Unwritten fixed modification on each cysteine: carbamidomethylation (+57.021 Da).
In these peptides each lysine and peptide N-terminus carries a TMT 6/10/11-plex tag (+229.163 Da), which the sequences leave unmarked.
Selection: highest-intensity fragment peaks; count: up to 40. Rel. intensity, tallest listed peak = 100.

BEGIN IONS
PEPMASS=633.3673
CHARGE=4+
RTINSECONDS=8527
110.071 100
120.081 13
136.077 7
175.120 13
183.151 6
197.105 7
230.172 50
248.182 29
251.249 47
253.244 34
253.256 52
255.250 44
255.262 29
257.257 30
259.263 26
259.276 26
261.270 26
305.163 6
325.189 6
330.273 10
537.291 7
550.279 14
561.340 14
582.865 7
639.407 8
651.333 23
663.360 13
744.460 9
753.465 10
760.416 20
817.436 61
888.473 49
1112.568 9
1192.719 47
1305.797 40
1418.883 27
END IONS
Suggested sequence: SYGNLKALLSHAGPLNNFR
How sure: secure, 99%
Competing matches: none
Molecular formula: C109[13C]8H186N30[15N]2O30; Theoretical neutral mass: 2529.4222 Da; Error: +7.1 ppm; Source protein: Vitellinogen open beta-sheet domain-containing protein (MGAL_10B011716, A0A8B6HL13); Residues: 1654-1672; Order not fixed by the main ion series: S1-G3, L5-K6, N16-F18
Marked peaks: 175.12 [y1]; 550.28 [y4]; 663.36 [y5]; 760.42 [y6]; 817.44 [y7]; 888.47 [y8]; 1112.57 [y10]; 537.29 [b3]; 651.33 [b4]; 561.34 [b6++]; 1192.72 [b7]; 1305.80 [b8]; 1418.88 [b9]; 753.47 [b10++]; 305.16 [y2-NH3]; 744.46 [b10-H2O++]; 325.19 [int PLN]; 110.07 [Imm-H]; 120.08 [Imm-F]; 136.08 [Imm-Y]; 230.17 [tag ion]

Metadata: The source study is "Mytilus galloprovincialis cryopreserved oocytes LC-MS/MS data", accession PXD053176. Species of origin: Mytilus galloprovincialis. Sample details: material: oocytes; multiplexed conditions: seawater control, DMSO 1.5 M, ethylene glycol 1.5 M, each cryoprotectant with flash freezing or monitored slow freezing; fraction: 8. Proteins were proteolysed with trypsin. The mass spectrometer was LTQ Orbitrap Elite.